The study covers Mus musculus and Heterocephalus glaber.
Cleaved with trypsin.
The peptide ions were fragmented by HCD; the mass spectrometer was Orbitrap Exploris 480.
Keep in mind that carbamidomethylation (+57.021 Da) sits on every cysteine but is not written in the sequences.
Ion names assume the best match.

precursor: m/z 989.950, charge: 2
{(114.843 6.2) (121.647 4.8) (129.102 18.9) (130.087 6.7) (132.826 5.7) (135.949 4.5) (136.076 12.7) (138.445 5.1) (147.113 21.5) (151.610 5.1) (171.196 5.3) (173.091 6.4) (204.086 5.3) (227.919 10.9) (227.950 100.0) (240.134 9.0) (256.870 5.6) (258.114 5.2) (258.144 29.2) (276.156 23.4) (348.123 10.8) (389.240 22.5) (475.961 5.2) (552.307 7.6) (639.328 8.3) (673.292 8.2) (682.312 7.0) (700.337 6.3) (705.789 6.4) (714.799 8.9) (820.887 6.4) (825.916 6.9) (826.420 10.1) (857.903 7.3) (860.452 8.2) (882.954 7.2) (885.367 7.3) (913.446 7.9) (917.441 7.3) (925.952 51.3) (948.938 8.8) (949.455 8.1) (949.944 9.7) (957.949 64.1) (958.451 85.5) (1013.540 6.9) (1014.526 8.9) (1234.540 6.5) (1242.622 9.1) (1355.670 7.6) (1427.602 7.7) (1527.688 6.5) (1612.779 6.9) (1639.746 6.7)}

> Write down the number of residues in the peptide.
The peptide has 16 residues.

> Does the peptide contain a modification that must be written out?
Yes, it is modified: oxidation on M3 and oxidation on M4.

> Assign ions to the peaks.
- y1-H2O, 129.102
- y1-NH3, 130.087
- imm(Y), 136.076
- y1, 147.113
- a2, 173.091
- y2-H2O, 258.144
- y2, 276.156
- b3, 348.123
- y3, 389.240
- y4, 552.307
- y5, 639.328
- b6-CH4SO, 673.292
- b12-NH3(2+), 705.789
- precursor-CH4SO(2+), 957.949
- precursor-CH4SO(2+) isotope, 958.451
- y8, 1013.540
- y10, 1242.622
- y11, 1355.670
- b12, 1427.602
- b14-CH4SO, 1639.746

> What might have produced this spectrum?
AEM[Oxidation]M[Oxidation]ELNDRFASYIEK (confidence 0.99)

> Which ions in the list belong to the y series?
y1, y2, y3, y4, y5, y8, y10 and y11.

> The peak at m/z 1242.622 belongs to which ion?
m/z 1242.622, ion y10, the last 10 residues (NDRFASYIEK), charge 1+.

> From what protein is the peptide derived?
Glial fibrillary acidic protein (Gfap, P03995, Mus musculus), residues 68 to 83.